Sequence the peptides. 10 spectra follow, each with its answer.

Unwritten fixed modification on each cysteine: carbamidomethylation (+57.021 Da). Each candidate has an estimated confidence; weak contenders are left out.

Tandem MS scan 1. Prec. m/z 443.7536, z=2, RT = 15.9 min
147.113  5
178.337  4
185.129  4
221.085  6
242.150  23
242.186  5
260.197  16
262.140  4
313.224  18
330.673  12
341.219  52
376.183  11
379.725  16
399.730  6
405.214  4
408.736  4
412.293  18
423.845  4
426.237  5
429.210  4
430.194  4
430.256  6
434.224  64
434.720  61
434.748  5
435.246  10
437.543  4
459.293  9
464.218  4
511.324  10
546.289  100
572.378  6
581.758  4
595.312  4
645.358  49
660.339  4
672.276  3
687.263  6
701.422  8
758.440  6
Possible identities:
* AGLVVANDK [confident]
Ions assigned: 147.113: y1 | 262.140: y2 | 376.183: y3 | 546.289: y5 | 645.358: y6 | 758.440: y7 | 379.725: y7^2 | 242.150: b3 | 341.219: b4 | 511.324: b6 | 429.210: y4-H2O | 430.194: y4-NH3 | 313.224: a4 | 434.748: parent-H2O^2

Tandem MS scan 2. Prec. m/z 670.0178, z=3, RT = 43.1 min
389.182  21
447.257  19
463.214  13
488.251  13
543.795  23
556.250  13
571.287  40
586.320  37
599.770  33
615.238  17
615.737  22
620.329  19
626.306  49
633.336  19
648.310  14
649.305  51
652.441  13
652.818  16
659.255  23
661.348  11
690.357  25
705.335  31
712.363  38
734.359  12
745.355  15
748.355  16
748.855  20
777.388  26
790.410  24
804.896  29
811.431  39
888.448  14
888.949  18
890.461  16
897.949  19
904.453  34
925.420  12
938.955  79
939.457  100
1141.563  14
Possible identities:
* TLEYIGNVTINGFPNVEK [probable]
Ions assigned: 586.320: y5 | 790.410: y7 | 904.453: y8 | 620.329: b5 | 890.461: b8 | 888.448: y16-H2O^2 | 888.949: y16-NH3^2

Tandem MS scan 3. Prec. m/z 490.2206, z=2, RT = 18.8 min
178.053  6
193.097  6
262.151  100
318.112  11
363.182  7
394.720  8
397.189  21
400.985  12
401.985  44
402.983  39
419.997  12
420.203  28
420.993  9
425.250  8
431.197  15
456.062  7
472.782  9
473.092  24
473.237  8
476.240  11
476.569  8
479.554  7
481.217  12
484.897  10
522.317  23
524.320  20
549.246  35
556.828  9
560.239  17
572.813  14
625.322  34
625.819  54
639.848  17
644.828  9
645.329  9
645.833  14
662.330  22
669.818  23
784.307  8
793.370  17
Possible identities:
* GEMLEGGMR [confident]
Ions assigned: 363.182: y3 | 420.203: y4 | 549.246: y5 | 662.330: y6 | 793.370: y7 | 397.189: y7^2 | 318.112: b3 | 431.197: b4 | 560.239: b5 | 481.217: parent-H2O^2

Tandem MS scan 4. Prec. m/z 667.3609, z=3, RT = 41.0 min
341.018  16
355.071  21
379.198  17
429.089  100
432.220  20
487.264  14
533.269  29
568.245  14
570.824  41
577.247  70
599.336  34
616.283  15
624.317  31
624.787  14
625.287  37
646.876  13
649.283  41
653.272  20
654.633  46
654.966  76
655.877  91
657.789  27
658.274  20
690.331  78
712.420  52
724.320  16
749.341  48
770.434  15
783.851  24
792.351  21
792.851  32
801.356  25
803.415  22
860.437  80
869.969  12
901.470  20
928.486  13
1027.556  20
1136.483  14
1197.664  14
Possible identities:
* VVSLLHGSYALGLLDAEDK [probable]
Ions assigned: 577.247: y5 | 690.331: y6 | 803.415: y7 | 860.437: y8 | 487.264: y9^2 | 901.470: y17^2 | 1027.556: b10 | 570.824: b11^2 | 1197.664: b12 | 599.336: b12^2 | 655.877: b13^2 | 712.420: b14^2 | 869.969: b17^2 | 646.876: b13-H2O^2

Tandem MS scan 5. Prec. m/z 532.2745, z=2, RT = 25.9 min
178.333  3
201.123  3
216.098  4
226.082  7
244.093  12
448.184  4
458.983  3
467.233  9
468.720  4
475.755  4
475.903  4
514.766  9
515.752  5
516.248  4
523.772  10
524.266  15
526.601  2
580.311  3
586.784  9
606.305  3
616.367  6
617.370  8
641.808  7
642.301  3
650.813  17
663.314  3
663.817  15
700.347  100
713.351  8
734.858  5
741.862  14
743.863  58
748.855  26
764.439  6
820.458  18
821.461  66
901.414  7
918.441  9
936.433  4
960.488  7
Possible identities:
* NEGFQELVK [probable]
Ions assigned: 616.367: y5 | 820.458: y7 | 244.093: b2 | 448.184: b4 | 226.082: b2-H2O | 216.098: a2 | 523.772: parent-NH3^2

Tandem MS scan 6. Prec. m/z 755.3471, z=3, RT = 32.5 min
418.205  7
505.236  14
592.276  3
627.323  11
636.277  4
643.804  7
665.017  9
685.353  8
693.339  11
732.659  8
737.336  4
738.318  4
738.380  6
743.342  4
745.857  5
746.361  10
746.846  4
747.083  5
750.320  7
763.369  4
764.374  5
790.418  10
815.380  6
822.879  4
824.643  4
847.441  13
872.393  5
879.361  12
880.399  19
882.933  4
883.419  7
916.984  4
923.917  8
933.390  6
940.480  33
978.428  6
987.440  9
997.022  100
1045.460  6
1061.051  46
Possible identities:
* DVGLGHYQLSSEVENMSGGER [probable]
Ions assigned: 418.205: y4 | 505.236: y5 | 636.277: y6 | 750.320: y7 | 879.361: y8 | 978.428: y9 | 643.804: b12^2 | 693.339: b13^2 | 880.399: b16^2 | 923.917: b17^2 | 1045.460: b20^2

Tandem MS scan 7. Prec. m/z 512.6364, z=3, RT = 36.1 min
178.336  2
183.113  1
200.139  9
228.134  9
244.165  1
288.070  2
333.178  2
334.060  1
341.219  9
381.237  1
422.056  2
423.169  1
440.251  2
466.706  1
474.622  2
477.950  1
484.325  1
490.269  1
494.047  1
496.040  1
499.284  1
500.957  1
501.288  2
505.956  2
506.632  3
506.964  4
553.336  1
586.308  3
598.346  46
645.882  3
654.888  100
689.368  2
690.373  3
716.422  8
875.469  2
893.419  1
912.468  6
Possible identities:
* NLLGTYLHGPILPK [probable]
Ions assigned: 244.165: y2 | 381.237: y7^2 | 598.346: y11^2 | 654.888: y12^2 | 474.622: y13^3 | 228.134: b2 | 341.219: b3 | 499.284: b5 | 645.882: y12-H2O^2 | 200.139: a2 | 506.632: parent-H2O^3 | 506.964: parent-NH3^3

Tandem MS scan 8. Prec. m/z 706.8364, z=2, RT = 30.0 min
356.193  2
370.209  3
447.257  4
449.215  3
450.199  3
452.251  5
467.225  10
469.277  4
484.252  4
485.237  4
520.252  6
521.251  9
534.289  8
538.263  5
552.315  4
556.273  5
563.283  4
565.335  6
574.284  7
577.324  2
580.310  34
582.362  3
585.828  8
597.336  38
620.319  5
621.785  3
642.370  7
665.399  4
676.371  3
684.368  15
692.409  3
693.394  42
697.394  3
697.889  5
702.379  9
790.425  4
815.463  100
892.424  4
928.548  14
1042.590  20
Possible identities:
* AVECYGIVGMASR [probable]
Ions assigned: 521.251: y5 | 620.319: y6 | 790.425: y8 | 621.785: y11^2 | 892.424: b8

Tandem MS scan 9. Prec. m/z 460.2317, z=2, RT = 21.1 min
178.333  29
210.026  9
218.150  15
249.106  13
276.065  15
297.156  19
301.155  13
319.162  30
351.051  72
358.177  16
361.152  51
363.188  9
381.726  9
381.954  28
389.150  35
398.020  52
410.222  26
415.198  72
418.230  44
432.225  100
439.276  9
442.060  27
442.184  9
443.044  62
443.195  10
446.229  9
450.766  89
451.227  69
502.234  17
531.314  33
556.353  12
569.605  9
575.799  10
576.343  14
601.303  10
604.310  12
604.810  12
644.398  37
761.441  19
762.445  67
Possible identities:
* CDLIVGDK [confident]
Ions assigned: 319.162: y3 | 418.230: y4 | 531.314: y5 | 644.398: y6 | 276.065: b2 | 389.150: b3 | 502.234: b4 | 601.303: b5 | 301.155: y3-H2O | 361.152: a3 | 451.227: parent-H2O^2

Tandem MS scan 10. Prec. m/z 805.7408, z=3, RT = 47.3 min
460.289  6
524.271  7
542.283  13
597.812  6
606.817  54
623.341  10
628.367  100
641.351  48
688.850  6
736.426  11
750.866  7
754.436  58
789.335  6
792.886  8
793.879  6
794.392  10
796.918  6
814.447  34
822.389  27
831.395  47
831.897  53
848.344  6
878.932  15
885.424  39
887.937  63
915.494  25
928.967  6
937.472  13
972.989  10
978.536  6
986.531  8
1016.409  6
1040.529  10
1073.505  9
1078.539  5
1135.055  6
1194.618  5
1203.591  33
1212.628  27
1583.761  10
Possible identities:
* EIEVAVLGNDYPEATWPGEVVK [probable]
Ions assigned: 628.367: y6 | 814.447: y7 | 915.494: y8 | 986.531: y9 | 1212.628: y11 | 606.817: y11^2 | 831.395: y15^2 | 887.937: y16^2 | 937.472: y17^2 | 972.989: y18^2 | 542.283: b5 | 641.351: b6 | 754.436: b7 | 1040.529: b10 | 1203.591: b11 | 1194.618: y11-H2O | 597.812: y11-H2O^2 | 793.879: y14-H2O^2 | 822.389: y15-H2O^2 | 878.932: y16-H2O^2 | 1078.539: y20-NH3^2 | 524.271: b5-H2O | 623.341: b6-H2O | 736.426: b7-H2O | 1583.761: b15-H2O | 831.897: y15^2 isotope

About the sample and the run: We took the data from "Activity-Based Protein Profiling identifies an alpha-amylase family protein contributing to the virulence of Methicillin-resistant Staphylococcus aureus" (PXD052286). The sample derives from Staphylococcus aureus. Sample details: strain: USA300 JE2; material: cells; medium: tryptic soy agar with 100 mM MgCl2; time: 24 h growth; extract: streptavidin enrichment of probe-labelled proteins. Proteolytic enzyme: trypsin. Instrument: LTQ Orbitrap; fragmentation: CID.